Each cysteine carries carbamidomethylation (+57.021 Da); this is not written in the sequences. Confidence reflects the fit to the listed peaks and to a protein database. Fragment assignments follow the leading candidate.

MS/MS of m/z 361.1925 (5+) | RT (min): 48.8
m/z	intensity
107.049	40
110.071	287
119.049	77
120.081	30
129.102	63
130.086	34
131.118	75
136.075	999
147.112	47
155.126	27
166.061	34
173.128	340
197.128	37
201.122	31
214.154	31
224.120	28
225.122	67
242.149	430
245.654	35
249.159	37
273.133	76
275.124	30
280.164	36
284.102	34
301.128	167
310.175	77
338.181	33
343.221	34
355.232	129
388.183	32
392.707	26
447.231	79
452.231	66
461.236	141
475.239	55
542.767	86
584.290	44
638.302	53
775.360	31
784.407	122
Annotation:
136.075 → imm. Y
242.149 → b2
173.128 → internal-SL-CO
110.071 → imm. H
301.128 → internal-YH
461.236 → y7++
355.232 → b3
784.407 → y6
542.767 → y8++
447.231 → y3
310.175 → y2
273.133 → internal-YH-CO
225.122 → b2-NH3
452.231 → y7-H2O++
129.102 → y1-H2O
475.239 → internal-HSLH
147.112 → y1
584.290 → y4
130.086 → y1-NH3
338.181 → internal-HSL
201.122 → internal-SL
214.154 → a2
275.124 → internal-HH
224.120 → y3++
392.707 → y6++
Peptide: IQLYSLYHSLHHYK
Probability correct: 0.99
Modified residues: none | Monoisotopic mass: 1800.9311 Da | Mass error: -2.8 ppm | Share of listed intensity explained: 85% | Organism: Homo sapiens | Precursor neutral mass: 1800.926 Da

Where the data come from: The sample derives from Homo sapiens. The peptides result from digestion with trypsin. Spectra were acquired by HCD fragmentation.